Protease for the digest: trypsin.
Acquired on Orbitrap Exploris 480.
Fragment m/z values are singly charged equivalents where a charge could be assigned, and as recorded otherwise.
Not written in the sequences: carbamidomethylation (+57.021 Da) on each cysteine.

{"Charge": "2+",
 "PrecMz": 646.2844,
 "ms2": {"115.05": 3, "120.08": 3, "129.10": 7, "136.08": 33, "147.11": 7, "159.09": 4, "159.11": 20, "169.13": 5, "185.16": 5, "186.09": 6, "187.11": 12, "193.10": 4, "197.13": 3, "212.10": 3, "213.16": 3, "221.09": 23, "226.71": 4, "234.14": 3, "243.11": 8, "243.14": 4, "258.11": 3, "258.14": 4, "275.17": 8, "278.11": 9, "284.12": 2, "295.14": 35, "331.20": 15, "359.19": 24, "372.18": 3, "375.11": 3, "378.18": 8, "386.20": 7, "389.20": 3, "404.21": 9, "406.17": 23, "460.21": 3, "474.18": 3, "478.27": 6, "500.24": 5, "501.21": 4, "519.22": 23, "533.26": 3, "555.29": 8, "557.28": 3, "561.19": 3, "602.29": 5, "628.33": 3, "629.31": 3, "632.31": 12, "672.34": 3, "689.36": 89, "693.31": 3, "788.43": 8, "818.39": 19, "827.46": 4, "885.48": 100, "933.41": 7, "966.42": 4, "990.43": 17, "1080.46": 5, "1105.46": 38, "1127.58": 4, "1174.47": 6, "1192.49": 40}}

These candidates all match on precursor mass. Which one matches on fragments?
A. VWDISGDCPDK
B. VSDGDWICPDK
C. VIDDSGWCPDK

Pick B, VSDGDWICPDK. Per candidate, the matched b and y ions number 4 for A, 10 for B and 5 for C.

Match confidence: 99%
Peak annotations:
mz,ion
147.11,y1
359.19,y3
519.22,y4
632.31,y5
818.39,y6
933.41,y7
990.43,y8
1105.46,y9
1192.49,y10
187.11,b2
129.10,y1-H2O
501.21,y4-H2O
1174.47,y10-H2O
284.12,b3-H2O
159.11,a2
375.11,int SDGD
159.09,imm(W)